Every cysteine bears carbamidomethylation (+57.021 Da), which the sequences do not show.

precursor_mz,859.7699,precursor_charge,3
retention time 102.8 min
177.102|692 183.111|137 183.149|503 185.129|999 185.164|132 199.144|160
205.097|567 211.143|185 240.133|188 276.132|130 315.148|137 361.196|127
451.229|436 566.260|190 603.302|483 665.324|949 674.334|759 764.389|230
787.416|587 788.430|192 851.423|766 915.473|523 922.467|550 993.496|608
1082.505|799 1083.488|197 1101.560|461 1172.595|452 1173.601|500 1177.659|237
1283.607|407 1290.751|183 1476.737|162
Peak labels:
- y2 +WR, 361.196
- y4 +NQ, 603.302
- y5 +A, 674.334
- y6 +L, 787.416
- y7 +Q, 915.473
- y8 +W, 1101.560
- y9 +A, 1172.595
- b6, 665.324
- b11, 1082.505
- b15, 1476.737
- a2, 185.164
- y9 M+1, 1173.601
Candidate peptides:
1. LVDEAHAAM[Oxidation]AGPLLAWQLANQWR (0.90)
Modified residues: oxidation on M9; Mass error: -3.1 ppm; Bonds covered: 9 of 22; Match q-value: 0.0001; Neutral mass: 2576.288 Da

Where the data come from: Organism(s): Microbacterium sp. Protease for the digest: trypsin. Spectra from Q Exactive HF.